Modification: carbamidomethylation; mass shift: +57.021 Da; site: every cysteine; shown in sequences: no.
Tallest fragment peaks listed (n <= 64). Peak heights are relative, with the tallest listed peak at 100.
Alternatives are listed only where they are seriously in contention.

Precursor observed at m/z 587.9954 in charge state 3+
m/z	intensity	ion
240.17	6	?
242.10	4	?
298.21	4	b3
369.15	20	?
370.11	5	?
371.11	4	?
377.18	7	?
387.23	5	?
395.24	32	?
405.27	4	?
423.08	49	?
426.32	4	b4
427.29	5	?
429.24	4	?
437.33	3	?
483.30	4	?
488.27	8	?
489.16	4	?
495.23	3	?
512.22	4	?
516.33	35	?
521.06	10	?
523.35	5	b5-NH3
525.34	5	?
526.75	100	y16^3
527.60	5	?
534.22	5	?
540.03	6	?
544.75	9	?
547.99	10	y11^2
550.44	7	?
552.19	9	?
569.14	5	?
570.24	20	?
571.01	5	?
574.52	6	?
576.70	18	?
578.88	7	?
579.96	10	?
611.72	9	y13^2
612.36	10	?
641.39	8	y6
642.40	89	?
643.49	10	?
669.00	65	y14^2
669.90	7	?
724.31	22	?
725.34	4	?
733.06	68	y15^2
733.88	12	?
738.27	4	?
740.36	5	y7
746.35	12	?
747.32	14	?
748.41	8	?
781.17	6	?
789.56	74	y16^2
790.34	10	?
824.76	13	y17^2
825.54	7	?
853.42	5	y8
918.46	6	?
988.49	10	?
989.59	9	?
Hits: {"LAIQNGAAGIIVSNHGAR": "near certain, 99%"}
Modifications: none | Precursor error: -0.1 ppm | Matched intensity: 39% | Observed mass: 1760.964 Da | Residues the ladder does not order: G6-A7, A8-I10, S13-R18

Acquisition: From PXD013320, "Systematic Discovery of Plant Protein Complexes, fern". The sample was taken from Ceratopteris richardii. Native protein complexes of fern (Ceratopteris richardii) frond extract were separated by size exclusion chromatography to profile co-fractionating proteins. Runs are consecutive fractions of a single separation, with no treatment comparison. The sample: run type: fraction series; material: frond extract; extract: native extract, size exclusion chromatography. The digest was prepared with trypsin. The instrument used was Orbitrap Fusion. Fragment m/z values are accurate only to about 0.5.